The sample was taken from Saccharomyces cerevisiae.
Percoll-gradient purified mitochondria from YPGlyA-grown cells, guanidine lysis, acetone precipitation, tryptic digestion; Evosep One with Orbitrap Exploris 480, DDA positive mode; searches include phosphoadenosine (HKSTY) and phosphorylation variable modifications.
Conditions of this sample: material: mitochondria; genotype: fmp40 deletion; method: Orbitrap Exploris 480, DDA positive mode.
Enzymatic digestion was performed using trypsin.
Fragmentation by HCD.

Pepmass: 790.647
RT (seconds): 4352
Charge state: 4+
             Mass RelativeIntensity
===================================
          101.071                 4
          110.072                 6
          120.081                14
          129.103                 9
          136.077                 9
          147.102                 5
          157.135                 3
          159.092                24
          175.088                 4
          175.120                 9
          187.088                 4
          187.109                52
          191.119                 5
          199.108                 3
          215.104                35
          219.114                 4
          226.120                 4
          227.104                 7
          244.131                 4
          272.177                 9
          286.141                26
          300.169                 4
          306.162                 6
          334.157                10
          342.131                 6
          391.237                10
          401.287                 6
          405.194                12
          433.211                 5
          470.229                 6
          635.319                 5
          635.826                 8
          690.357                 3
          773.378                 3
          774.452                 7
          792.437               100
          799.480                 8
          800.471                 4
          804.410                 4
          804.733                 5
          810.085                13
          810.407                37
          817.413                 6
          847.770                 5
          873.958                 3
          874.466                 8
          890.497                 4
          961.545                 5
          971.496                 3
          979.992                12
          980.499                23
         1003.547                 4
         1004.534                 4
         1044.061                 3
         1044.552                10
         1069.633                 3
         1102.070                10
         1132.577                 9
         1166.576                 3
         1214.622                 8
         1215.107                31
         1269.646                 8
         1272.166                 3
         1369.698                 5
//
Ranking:
  DVAFWLPEDKPDIHQVHENDLMEIIR (secure, 99%)
Mods: none; Share of listed intensity explained: 48%; Cleavages seen: 15 of 25; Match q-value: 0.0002; Taxon: Saccharomyces cerevisiae; Observed mass: 3158.559 Da; Stretches of unproven order: D1-V2, P7-D9, P11-D12, H14-V16, N19-D20, L21-E23
Marked peaks:
175.12	y1
401.29	y3
774.45	y6
1003.55	y8
1132.58	y9
1269.65	y10
635.32	y10++
817.41	y13++
873.96	y14++
979.99	y16++
1044.06	y17++
1214.62	y20++
810.09	y20+++
847.77	y21+++
215.10	b2
286.14	b3
433.21	b4
971.50	y16-NH3++
187.11	a2
342.13	int PED
405.19	int AFW
470.23	int PEDK
690.36	int PDIHQV
101.07	Q immonium
110.07	H immonium
120.08	F immonium
159.09	W immonium
635.83	y10++ iso1
980.50	y16++ iso1